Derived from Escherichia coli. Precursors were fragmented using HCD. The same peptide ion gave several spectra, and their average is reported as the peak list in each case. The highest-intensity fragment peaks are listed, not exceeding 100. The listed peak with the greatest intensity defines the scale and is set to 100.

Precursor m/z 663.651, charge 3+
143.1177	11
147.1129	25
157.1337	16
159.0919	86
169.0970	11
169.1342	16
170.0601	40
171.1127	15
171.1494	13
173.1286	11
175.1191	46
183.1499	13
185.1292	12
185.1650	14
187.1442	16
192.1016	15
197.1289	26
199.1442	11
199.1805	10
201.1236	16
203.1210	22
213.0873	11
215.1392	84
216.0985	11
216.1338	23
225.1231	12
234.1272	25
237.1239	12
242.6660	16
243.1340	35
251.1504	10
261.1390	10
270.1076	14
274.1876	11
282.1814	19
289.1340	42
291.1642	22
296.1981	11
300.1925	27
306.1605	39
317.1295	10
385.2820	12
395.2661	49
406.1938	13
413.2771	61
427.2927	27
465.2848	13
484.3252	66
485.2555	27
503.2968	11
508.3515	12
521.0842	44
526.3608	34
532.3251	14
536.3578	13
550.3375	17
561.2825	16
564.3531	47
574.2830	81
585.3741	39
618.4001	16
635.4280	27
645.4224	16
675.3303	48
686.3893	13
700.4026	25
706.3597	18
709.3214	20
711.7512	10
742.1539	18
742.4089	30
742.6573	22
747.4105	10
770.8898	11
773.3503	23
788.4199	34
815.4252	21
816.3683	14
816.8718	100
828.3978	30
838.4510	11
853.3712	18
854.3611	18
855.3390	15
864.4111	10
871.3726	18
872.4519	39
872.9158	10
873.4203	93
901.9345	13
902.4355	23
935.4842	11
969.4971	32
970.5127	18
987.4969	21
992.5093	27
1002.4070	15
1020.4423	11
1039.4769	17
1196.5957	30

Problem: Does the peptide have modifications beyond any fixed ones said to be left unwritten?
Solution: Yes (deamidation on N3).

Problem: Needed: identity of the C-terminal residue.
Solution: K, lysine.

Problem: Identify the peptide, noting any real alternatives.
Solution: WFN(deam)ESKGFGFITPADGSK, probability 0.99

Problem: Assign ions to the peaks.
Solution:
mz,ion
147.1129,y1+ +K
291.1642,y3+ +GS
406.1938,y4+ +D
574.2830,y6+ +PA
675.3303,y7+ +T
788.4199,y8+ +I
935.4842,y9+ +F
992.5093,y10+ +G
1196.5957,y12+ +GF
706.3597,y14++ +SK
770.8898,y15++ +E
828.3978,y16++ +N(deam)
901.9345,y17++ +F
216.1338,y2-H2O+
561.2825,y11-H2O++
306.1605,a2+
159.0919,W immonium
902.4355,y17++ isotope

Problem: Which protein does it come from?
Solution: Cold shock-like protein CspC (cspC, P0A9Y6), residues 10 to 27.

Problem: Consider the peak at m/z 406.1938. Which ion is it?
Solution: Identity of m/z 406.1938: y4+ - the last 4 residues (DGSK), charge 1+.

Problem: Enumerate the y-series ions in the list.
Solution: y1, y3, y4, y6, y7, y8, y9, y10, y12, y14, y15, y16 and y17.